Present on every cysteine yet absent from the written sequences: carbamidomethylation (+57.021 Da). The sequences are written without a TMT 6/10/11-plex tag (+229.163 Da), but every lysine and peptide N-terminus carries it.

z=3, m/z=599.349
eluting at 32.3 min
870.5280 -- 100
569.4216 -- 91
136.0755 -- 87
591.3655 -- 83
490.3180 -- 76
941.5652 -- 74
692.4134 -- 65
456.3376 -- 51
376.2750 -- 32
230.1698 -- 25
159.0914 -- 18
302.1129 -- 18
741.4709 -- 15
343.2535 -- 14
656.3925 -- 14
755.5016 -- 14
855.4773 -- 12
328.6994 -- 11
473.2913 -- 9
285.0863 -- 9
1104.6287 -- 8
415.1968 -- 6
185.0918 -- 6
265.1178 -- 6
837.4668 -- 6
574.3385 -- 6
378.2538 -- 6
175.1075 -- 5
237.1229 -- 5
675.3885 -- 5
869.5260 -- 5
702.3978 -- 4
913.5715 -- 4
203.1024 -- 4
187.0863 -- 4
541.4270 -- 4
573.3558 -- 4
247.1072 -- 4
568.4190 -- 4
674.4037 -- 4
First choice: LIIWDAYTTNK
ID confidence: high, 99%
Mods: only the fixed ones; Chemical formula: C79[13C]8H136N16[15N]2O22; Calculated mass: 1795.0286 Da; Explained intensity: 92%; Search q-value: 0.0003; Protein's organism: Chaetomium thermophilum; Precursor neutral mass: 1795.025 Da; Order not fixed by the main ion series: none
Matched peaks:
870.5280 -- 100 <b5>
569.4216 -- 91 <b3>
136.0755 -- 87 <immonium Y>
591.3655 -- 83 <y3>
490.3180 -- 76 <y2>
941.5652 -- 74 <b6>
692.4134 -- 65 <y4>
456.3376 -- 51 <b2>
376.2750 -- 32 <y1>
230.1698 -- 25 <whole tag>
159.0914 -- 18 <immonium W>
302.1129 -- 18 <int WD>
741.4709 -- 15 <?>
343.2535 -- 14 <b1>
656.3925 -- 14 <?>
755.5016 -- 14 <b4>
855.4773 -- 12 <y5>
328.6994 -- 11 <?>
473.2913 -- 9 <y2-NH3>
285.0863 -- 9 <?>
1104.6287 -- 8 <b7>
415.1968 -- 6 <int IWD>
185.0918 -- 6 <int TT-H2O>
265.1178 -- 6 <int YT>
837.4668 -- 6 <y5-H2O>
574.3385 -- 6 <y3-NH3>
378.2538 -- 6 <?>
175.1075 -- 5 <int TT-CO>
237.1229 -- 5 <int YT-CO>
675.3885 -- 5 <y4-NH3>
869.5260 -- 5 <?>
702.3978 -- 4 <?>
913.5715 -- 4 <a6>
203.1024 -- 4 <int TT>
187.0863 -- 4 <?>
541.4270 -- 4 <a3>
573.3558 -- 4 <y3-H2O>
247.1072 -- 4 <int YT-H2O>
568.4190 -- 4 <?>
674.4037 -- 4 <y4-H2O>

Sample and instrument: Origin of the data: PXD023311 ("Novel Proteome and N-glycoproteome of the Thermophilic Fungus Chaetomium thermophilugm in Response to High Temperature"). organism=Thermochaetoides thermophila. Experimental condition: strain: CGMCC 3.17990; material: mycelium; medium: CCM medium; time: 3 days growth; temperature: 30, 50 and 55 °C mixed in one TMT set; fraction: 4. The peptides result from digestion with trypsin. Fragment spectra were generated by HCD and measured on Q Exactive Plus.